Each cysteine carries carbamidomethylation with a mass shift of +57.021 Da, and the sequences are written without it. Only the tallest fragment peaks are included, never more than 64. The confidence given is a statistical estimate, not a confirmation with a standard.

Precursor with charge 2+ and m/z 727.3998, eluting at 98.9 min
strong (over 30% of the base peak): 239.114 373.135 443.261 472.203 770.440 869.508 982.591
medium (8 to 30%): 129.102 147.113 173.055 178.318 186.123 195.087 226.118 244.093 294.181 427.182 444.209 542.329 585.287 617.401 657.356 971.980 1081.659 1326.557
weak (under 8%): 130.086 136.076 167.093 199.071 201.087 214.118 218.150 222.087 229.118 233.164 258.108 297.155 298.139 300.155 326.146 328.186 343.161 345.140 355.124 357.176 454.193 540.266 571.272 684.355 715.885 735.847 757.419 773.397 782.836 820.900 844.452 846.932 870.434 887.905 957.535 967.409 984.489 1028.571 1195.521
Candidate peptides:
1. DGADIVLLDVPQAK [70%]
Measured neutral mass: 1452.785 Da
What each peak is: y4+ = 443.261 | y9+ = 982.591 | y7+ = 770.440 | b5+ = 472.203 | b3+ = 244.093 | y5+ = 542.329 | y6+ = 657.356 | b2+ = 173.055 | y1+ = 147.113 | a5+ = 444.209 | y1-H2O+ = 129.102 | int. PQ = 226.118 | b7+ = 684.355 | b5-H2O+ = 454.193 | int. PQA = 297.155 | int. GADI = 357.176 | int. DI = 229.118 | y2+ = 218.150 | int. DIV = 328.186 | y1-NH3+ = 130.086 | int. ADI = 300.155 | b6+ = 571.272

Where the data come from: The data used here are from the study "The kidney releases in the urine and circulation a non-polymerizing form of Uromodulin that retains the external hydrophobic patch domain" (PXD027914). The sample: organism: Homo sapiens; method: Orbitrap Fusion Lumos, trypsin digest, EThcD. The enzyme used for digestion was trypsin. Fragmentation by HCD.